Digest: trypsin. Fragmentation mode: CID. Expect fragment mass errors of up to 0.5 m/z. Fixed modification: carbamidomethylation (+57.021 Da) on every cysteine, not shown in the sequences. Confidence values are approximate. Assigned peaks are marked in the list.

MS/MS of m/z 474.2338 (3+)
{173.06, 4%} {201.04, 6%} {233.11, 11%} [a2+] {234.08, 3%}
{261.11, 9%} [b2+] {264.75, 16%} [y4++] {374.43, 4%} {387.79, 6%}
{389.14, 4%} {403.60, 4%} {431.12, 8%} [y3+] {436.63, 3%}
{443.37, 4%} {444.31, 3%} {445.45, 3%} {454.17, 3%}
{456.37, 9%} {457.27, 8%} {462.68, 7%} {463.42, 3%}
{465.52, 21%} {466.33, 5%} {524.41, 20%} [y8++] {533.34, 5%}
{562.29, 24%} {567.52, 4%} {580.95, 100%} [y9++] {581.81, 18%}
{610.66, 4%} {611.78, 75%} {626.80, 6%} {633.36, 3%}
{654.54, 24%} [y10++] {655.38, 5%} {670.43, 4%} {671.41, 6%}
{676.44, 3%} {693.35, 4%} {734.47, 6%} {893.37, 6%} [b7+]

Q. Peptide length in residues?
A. Peptide length = 11 residues.

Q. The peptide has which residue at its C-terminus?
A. R = arginine.

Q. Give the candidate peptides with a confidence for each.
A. IFICEDDPKQR, probability 99%